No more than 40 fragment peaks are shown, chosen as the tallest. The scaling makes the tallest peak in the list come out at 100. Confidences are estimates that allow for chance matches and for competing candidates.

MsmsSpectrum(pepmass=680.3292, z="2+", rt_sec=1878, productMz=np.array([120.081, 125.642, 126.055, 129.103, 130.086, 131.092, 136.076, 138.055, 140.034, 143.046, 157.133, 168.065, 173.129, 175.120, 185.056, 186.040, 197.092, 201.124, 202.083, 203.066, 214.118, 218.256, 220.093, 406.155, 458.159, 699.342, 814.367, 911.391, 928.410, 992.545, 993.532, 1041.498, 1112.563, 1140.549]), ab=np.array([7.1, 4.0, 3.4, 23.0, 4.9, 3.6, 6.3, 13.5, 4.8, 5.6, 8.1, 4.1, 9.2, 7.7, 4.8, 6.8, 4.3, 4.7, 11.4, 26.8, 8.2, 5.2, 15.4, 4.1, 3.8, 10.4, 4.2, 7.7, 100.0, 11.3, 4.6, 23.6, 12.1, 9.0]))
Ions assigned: 928.410 = b8; 203.066 = y2-NH3; 1041.498 = b9; 220.093 = y2; 1112.563 = a10; 202.083 = y2-H2O; 699.342 = b6; 1140.549 = b10; 214.118 = int. VN; 157.133 = a2; 911.391 = b8-NH3
Candidates, best first:
1. ALRENDNDIVNS: fairly confident, 85%
2. something else: doubtful, 15%
Mods: none
Theoretical neutral mass: 1358.6426 Da
Precursor error: +0.9 ppm
Observed mass: 1358.644 Da
Termini: one end was not made by the enzyme

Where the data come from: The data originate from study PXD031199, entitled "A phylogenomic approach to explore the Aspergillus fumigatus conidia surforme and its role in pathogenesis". Recorded for this sample: material: conidial surface peptides (trypsin shaving); medium: potato dextrose agar. Protein cleavage by trypsin. The mass spectrometer was Q Exactive HF.